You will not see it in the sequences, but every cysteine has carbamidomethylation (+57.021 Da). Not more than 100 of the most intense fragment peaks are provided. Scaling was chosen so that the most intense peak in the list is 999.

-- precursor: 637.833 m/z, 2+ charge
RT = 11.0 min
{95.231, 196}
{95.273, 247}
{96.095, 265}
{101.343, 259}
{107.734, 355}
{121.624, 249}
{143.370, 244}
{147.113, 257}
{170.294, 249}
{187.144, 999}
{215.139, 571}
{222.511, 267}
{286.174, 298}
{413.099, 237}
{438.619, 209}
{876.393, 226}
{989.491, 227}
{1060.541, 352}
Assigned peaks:
mz,ion
147.113,y1+
876.393,y8+
989.491,y9+
1060.541,y10+
215.139,b2+
286.174,b3+
187.144,a2+
Candidates, best first:
* TIAISTEHSSTK, probability 90%
Mods: none
Formula: C53H91N15O21
Intensity explained: 51%
Backbone bonds with an ion: 4 of 11
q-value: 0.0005
Protein: Pyrimidine-specific carbamoyl phosphate synthase-aspartate carbamoyl transferase (ASPBRDRAFT_28713, A0A1L9UPP6)
Taxon: Aspergillus brasiliensis
Observed mass: 1273.651 Da

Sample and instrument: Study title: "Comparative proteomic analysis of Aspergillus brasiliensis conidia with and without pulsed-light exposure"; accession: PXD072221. Species of origin: Aspergillus brasiliensis CBS 101740. Sample conditions: strain: CBS 101740; material: conidia; treatment: pulsed light; dose: 1.24 J/cm2. Protein cleavage by trypsin. Recorded on Q Exactive HF.